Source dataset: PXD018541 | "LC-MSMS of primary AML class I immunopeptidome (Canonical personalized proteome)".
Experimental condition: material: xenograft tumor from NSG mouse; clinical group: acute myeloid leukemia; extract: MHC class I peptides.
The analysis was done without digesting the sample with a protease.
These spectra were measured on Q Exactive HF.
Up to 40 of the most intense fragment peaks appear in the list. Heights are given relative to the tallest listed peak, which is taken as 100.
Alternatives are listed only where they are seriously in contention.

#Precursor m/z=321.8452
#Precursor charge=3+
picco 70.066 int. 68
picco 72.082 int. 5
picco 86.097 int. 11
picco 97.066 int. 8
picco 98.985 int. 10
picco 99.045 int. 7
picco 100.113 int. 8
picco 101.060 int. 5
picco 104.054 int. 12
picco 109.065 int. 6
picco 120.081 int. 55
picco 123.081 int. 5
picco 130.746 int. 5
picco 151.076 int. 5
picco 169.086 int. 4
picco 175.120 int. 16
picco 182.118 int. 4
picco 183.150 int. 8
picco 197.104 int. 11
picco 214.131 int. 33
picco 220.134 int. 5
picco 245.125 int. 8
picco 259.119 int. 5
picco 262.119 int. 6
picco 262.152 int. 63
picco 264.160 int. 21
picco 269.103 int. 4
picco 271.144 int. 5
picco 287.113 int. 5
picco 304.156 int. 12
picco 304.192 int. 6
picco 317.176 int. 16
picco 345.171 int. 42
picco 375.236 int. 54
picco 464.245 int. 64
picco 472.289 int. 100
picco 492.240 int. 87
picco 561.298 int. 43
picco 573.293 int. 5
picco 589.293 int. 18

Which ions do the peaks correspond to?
{"y1": 175.12, "y2": 262.15, "y3": 375.24, "y4": 472.29, "b2": 214.13, "b3": 345.17, "b4": 492.24, "b5": 589.29, "y2-NH3": 245.13, "b2-NH3": 197.10, "a3": 317.18, "a4": 464.25, "a5": 561.30, "Imm-P": 70.07, "Imm-L/I": 86.10, "Imm-M": 104.05, "Imm-F": 120.08}

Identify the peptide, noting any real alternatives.
GRMFPISR
Confidence: 99%

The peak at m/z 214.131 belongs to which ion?
m/z 214.131 represents b2, namely the first 2 residues (GR), charge 1+.